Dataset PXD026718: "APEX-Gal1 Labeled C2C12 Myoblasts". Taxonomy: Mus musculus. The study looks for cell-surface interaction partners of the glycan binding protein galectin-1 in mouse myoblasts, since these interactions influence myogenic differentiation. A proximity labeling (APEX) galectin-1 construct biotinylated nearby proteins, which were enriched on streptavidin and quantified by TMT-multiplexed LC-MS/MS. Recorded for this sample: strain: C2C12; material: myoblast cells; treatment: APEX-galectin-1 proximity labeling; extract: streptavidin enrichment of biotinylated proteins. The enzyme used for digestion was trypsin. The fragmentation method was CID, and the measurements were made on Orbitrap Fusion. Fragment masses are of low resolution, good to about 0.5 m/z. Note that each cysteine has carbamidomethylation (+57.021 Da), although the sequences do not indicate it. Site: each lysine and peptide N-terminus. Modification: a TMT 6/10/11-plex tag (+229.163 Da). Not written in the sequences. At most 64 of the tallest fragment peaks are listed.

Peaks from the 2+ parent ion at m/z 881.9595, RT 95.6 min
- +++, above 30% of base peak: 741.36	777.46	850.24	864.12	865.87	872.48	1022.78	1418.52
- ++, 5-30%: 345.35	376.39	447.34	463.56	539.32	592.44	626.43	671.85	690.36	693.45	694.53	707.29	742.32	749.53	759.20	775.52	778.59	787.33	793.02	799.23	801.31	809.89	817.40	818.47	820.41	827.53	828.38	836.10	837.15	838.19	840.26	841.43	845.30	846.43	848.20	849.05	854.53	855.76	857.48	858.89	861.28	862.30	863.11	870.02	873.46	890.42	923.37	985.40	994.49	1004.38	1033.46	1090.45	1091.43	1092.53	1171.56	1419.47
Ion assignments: b1 at 345.35 | y1 at 376.39 | y3 at 592.44 | b4 at 626.43 | y4-NH3 at 690.36 | y4 at 707.29 | b5 at 741.36 | b5 13C at 742.32 | b6 at 840.26 | b6 13C at 841.43 | prec-H2O++ at 872.48 | y6 at 923.37 | y7 at 1022.78 | b9 at 1171.56 | y11 at 1418.52 | y11 13C at 1419.47
Proposed peptide: DPALDVSEDESK
Probability: 99%
Theoretical neutral mass: 1761.9038 Da; Cleavages seen: 7 of 11; Protein's organism: Mus musculus